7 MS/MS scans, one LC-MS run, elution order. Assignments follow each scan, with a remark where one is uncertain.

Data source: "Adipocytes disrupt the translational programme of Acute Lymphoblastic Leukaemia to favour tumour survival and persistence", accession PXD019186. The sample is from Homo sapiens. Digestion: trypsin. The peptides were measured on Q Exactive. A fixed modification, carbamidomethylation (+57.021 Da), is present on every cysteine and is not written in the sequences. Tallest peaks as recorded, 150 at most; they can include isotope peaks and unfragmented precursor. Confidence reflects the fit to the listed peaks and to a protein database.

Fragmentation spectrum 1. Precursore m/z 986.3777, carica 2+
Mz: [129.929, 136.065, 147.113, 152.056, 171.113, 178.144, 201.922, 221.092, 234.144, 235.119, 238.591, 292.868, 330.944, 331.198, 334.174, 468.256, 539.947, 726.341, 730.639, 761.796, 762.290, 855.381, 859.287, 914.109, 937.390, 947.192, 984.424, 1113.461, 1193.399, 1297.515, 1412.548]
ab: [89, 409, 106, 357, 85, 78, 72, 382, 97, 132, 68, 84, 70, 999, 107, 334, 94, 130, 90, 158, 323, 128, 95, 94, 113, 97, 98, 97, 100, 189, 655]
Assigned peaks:
ion	m/z
y1+	147.113
internal-GL	171.113
b2+	221.092
y2+	234.144
internal-HP	235.119
y3+	331.198
b3+	334.174
y4+	468.256
y6+	726.341
y7+	855.381
b7+	859.287
parent-H3PO4++	937.390
y8+	984.424
y9+	1113.461
y11-H3PO4+	1297.515
y12-H3PO4+	1412.548
Best candidate: YGLQDS[+79.9663]DEEEEEHPSK (very high)
Elemental formula: C78H115N20O38P | Theoretical neutral mass: 1970.7419 Da | Precursor mass error: -0.5 ppm | Matched intensity: 63%

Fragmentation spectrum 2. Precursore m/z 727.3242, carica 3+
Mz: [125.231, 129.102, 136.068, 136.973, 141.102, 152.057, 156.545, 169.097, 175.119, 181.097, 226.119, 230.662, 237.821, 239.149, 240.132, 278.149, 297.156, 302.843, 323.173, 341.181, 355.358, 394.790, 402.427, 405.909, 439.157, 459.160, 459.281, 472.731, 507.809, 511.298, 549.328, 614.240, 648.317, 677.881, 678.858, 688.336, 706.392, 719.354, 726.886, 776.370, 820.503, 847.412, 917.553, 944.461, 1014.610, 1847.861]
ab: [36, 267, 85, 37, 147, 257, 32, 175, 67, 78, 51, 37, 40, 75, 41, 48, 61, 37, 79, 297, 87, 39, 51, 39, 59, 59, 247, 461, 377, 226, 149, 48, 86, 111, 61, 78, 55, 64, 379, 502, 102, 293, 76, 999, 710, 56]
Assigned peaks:
ion	m/z
b3-NH3++	169.097
y1+	175.119
internal-QP	226.119
b2-H2O+	239.149
b2-NH3+	240.132
internal-APAG	297.156
y9++	472.731
y5+	648.317
b7+	706.392
y6+	719.354
y7+	776.370
y8+	847.412
y9+	944.461
Best candidate: KQPSPAPT[+79.9663]PT[+79.9663]APAGAACLER (moderate); else KQPS[+79.9663]PAPT[+79.9663]PTAPAGAACLER (very low)
The peaks do not settle the modification site.

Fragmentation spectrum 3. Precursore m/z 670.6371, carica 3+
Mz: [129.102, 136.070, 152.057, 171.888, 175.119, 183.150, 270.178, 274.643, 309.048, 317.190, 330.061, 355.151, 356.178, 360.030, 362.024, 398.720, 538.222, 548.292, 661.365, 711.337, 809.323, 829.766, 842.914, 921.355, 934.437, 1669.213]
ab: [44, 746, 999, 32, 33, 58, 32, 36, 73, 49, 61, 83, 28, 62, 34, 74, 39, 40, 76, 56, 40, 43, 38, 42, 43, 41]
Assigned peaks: no ion series assigned
Best candidate: no confident match

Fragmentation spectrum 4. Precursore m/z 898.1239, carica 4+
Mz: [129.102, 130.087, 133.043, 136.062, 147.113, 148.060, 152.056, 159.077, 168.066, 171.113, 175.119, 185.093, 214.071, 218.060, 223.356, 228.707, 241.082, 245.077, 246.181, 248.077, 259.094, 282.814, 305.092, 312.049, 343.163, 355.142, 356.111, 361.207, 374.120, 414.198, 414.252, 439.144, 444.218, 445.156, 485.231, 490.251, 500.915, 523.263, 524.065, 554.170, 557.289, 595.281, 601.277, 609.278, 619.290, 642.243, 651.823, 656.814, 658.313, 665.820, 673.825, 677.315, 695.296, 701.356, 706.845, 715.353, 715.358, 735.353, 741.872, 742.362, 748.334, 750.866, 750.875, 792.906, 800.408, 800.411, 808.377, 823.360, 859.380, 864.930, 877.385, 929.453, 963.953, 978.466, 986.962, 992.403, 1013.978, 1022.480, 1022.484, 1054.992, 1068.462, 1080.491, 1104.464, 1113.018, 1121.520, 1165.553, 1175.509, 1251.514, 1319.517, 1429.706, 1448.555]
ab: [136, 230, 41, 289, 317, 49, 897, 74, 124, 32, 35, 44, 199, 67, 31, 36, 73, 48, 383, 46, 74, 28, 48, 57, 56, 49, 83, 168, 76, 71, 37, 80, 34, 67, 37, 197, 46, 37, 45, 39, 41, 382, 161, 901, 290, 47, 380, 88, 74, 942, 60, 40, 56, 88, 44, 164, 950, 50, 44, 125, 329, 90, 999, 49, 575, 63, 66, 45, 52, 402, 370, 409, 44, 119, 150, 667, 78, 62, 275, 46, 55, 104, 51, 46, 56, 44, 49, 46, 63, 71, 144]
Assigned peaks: no ion series assigned
Best candidate: not identified

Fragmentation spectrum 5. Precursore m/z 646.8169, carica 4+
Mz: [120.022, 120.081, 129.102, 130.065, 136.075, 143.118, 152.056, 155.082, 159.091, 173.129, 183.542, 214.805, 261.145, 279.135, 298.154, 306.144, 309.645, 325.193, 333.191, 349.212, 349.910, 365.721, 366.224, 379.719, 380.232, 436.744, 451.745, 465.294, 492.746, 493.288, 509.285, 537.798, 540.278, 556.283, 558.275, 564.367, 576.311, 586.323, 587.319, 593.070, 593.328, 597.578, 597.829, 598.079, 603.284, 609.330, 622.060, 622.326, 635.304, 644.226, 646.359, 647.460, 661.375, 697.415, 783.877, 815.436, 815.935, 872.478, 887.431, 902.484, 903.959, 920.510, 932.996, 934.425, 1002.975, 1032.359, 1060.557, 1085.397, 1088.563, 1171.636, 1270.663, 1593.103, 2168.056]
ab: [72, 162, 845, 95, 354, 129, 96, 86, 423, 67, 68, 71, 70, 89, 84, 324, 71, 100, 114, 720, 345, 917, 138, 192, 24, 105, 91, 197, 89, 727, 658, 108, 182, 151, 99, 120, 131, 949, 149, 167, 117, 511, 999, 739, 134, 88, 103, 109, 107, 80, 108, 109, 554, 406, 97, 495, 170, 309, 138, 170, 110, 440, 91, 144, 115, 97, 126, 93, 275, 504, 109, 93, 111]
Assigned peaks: no ion series assigned
Best candidate: no peptide assigned

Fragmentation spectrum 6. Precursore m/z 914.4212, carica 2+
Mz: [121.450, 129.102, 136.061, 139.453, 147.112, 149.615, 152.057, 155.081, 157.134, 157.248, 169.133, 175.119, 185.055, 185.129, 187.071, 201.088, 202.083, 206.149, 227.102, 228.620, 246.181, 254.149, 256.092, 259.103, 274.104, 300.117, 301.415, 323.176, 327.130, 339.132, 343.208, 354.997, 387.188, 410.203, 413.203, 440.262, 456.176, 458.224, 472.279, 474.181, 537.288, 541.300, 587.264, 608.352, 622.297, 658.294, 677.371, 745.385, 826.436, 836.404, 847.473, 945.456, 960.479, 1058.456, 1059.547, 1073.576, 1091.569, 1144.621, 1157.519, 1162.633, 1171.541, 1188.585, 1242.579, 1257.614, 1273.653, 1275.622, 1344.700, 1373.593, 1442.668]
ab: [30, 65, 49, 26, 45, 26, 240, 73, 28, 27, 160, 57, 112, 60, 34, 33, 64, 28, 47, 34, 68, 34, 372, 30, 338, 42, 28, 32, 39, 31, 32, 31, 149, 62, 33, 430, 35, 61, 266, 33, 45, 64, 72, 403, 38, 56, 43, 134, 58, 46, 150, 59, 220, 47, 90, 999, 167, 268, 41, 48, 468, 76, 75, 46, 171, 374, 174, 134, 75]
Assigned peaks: no ion series assigned
Best candidate: no peptide assigned

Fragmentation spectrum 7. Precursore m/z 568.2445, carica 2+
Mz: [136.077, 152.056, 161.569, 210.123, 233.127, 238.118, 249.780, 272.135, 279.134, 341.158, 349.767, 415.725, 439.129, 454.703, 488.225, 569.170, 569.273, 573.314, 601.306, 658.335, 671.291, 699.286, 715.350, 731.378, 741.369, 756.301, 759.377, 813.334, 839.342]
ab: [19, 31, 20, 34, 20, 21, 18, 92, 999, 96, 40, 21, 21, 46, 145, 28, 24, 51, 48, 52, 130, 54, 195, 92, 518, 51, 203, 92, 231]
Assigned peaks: no ion series assigned
Best candidate: unassigned